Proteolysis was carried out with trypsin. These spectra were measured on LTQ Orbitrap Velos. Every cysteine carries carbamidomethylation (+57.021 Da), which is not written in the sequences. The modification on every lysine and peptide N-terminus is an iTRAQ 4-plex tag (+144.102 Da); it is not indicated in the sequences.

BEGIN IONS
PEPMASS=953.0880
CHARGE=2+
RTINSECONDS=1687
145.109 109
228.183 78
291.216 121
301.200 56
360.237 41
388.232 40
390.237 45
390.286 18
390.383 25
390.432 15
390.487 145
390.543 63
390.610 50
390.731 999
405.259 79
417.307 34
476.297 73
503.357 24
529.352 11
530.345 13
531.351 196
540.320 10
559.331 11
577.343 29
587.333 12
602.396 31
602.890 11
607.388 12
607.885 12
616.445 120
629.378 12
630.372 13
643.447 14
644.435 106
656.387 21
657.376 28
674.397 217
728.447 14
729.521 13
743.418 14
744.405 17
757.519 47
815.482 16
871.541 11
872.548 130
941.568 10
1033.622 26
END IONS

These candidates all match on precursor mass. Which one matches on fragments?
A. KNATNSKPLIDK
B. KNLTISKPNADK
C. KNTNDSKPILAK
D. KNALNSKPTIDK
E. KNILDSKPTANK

KNILDSKPTANK, option E.

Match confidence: 0.99
Peak annotations:
* 674.40 = y5+
* 531.35 = b2+
* 872.55 = b5+
* 291.22 = y1+
* 616.45 = a3+
* 145.11 = whole tag
* 644.44 = b3+
* 405.26 = y2+
* 476.30 = y3+
* 757.52 = b4+
* 360.24 = internal SK
* 388.23 = y2-NH3+
* 417.31 = b1+
* 577.34 = y4+
* 657.38 = y5-NH3+
* 1033.62 = y7+
* 503.36 = a2+
* 656.39 = y5-H2O+
* 729.52 = a4+
* 607.89 = b7-NH3++
* 607.39 = b7-H2O++
* 559.33 = y4-H2O+
* 941.57 = b6-H2O+